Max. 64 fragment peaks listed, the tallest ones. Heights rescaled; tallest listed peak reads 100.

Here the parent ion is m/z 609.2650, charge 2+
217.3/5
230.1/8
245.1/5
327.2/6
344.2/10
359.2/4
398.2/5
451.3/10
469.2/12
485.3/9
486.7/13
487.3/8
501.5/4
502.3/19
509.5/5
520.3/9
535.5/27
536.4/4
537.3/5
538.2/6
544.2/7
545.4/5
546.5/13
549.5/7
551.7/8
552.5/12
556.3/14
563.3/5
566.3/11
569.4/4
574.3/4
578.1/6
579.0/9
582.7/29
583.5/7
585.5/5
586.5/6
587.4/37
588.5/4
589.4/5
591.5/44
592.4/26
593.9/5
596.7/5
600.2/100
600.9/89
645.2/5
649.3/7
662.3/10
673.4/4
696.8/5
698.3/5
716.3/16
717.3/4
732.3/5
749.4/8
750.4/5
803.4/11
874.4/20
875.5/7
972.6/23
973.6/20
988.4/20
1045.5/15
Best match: SLGPNSC[Carbamidomethyl]SANGPG (prob. 99%)
Mods: carbamidomethylation on C7
Formula: C47H76N16O20S
Calculated mass: 1216.5143 Da
Error: +1.0 ppm
Bond coverage: 7 of 12
Protein: Hemopexin (HPX, P02790)
Species: Homo sapiens
Observed mass: 1216.515 Da
What each peak is:
p-18^2+	600.2
b10	988.4
b9	874.4
y6	502.3
b7	716.3
b11	1045.5
b6	556.3
b5	469.2
b8	803.4
b5-18	451.3
y4	344.2
y7	662.3
y6-17	485.3
y8	749.4
b9 iso1	875.5
b6-18	538.2
y7-17	645.2
y8-17	732.3
y5-17	398.2
b7-18	698.3
y8 iso1	750.4
b7 iso1	717.3

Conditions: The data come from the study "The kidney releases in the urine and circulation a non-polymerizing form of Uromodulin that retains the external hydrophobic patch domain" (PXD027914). The sample originates from Homo sapiens. Experimental condition: method: Orbitrap Fusion Lumos, trypsin digest, CID. Digest: trypsin. Precursor fragmentation: CID. MS2 resolution: low (0.5 m/z tolerance).